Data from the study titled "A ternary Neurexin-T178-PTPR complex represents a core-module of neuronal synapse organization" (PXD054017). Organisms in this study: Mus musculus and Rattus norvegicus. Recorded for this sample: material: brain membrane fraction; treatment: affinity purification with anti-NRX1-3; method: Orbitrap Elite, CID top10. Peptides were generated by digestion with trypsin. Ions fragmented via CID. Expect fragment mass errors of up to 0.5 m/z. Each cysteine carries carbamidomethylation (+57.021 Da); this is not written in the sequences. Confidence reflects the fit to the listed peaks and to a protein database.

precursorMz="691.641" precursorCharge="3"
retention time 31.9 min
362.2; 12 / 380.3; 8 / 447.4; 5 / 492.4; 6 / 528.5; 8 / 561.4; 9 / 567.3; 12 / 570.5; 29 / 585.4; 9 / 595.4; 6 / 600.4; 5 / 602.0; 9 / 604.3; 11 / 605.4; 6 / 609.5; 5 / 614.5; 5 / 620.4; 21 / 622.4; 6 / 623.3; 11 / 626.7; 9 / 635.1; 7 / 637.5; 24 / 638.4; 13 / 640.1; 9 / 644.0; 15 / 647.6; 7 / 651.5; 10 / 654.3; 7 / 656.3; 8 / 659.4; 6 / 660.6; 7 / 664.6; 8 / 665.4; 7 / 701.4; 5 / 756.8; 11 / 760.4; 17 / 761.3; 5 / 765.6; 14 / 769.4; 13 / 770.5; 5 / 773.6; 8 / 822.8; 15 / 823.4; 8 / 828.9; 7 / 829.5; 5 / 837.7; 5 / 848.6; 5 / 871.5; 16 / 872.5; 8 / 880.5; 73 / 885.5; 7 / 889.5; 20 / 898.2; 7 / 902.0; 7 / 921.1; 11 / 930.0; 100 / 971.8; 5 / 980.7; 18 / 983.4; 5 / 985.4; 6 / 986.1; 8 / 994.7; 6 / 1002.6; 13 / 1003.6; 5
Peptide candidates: no peptide assigned
Measured neutral mass: 2071.901 Da